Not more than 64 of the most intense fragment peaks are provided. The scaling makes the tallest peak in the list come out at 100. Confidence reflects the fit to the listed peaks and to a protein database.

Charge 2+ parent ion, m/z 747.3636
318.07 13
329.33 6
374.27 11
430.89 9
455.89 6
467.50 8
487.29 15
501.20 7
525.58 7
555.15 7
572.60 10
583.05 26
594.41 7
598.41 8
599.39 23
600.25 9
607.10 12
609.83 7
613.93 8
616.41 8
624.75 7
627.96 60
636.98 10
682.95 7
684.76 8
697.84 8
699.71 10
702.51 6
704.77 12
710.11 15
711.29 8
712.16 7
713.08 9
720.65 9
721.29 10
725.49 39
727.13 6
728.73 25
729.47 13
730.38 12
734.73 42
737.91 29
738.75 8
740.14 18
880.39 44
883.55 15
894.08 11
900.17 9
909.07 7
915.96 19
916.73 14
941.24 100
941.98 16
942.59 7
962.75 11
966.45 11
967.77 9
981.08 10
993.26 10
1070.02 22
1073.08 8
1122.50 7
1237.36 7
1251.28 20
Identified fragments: 880.39 [y9], 1251.28 [y12], 993.26 [y10], 900.17 [b8], 613.93 [b5], 1122.50 [y11], 501.20 [b4]
Ranking:
1. IEEELGNDAVYGGK (0.90)
Molecular formula: C64H100N16O25 | Calculated monoisotopic mass: 1492.7046 Da | Explained intensity: 11% | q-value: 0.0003 | Protein match: Enolase (eno, A0AAX0WI26) | Position in protein: 412-425 | Taxon: Akkermansia muciniphila | Order not shown by the fragments: I1-E2, G6-D8, A9-K14

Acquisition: The sample under study is from Akkermansia muciniphila ATCC BAA-835. Sample details: strain: Muc T (ATCC BAA-835); material: cells; genotype: wild type; medium: basal medium with 0.5% purified mucin; time: 15 h. Digestion protease: trypsin. Spectra were acquired by CID fragmentation; the instrument was LTQ Orbitrap. Fragment m/z values are accurate only to about 0.5.